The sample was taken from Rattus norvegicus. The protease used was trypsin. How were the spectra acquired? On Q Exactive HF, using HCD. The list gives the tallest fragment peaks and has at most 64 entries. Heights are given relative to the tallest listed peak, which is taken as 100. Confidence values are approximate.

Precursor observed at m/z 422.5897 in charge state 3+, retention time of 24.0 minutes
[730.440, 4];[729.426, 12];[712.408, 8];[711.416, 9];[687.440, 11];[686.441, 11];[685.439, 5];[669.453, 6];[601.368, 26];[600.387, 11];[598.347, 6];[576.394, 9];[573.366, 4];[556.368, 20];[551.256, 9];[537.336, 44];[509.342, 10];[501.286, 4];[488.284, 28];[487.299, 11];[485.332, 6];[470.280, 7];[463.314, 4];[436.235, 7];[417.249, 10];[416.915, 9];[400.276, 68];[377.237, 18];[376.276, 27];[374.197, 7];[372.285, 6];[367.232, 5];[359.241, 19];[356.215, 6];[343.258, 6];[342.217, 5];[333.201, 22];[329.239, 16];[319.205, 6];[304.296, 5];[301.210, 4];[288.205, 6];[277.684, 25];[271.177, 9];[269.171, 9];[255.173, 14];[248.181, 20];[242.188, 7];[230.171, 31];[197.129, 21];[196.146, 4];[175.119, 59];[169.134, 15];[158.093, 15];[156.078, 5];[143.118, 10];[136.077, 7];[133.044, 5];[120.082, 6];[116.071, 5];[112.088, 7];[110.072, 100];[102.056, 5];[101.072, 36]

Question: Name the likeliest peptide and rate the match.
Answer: (+229.16)-VAHQLQ(+0.98)ALR
Conf.: almost certain

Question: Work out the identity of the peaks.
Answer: y1 = 175.119, y2 = 288.205, y3 = 359.241, y4 = 488.284, y5 = 601.368, y6 = 729.426, b1 = 329.239, b2 = 400.276, b3 = 537.336, b3²⁺ = 269.171, b4²⁺ = 333.201, y1-NH3 = 158.093, y2-NH3 = 271.177, y3-NH3 = 342.217, a2 = 372.285, a3 = 509.342, parent-NH3³⁺ = 416.915, immonium Q = 101.072, immonium H = 110.072, immonium R-NH3 = 112.088, whole tag = 230.171, parent-NH3³⁺ iso1 = 417.249